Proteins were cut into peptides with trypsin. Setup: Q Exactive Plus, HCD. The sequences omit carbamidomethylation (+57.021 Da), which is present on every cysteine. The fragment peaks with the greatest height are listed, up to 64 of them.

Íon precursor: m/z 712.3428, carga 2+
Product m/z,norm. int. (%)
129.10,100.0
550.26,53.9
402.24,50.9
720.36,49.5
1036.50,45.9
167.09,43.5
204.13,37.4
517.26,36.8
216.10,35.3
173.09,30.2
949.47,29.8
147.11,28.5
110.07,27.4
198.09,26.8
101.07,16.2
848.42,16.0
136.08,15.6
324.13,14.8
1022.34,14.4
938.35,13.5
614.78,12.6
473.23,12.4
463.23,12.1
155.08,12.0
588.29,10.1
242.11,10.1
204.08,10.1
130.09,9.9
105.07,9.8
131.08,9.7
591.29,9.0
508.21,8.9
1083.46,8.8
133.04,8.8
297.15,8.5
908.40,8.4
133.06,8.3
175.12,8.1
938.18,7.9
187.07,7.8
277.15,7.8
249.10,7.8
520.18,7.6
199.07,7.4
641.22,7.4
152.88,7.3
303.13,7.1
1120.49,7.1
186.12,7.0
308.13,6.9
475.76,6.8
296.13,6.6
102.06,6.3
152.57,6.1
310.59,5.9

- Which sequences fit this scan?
  ATSQSTQGISSSNR
Match confidence: almost certain

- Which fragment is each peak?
  y1 +R: 175.12
y4 +SSN: 463.23
y5 +S: 550.26
y7 +GI: 720.36
y8 +Q: 848.42
y9 +T: 949.47
y10 +S: 1036.50
b2 +AT: 173.09
b2-H2O: 155.08
b3-H2O: 242.11
int SQS: 303.13
Q immonium: 101.07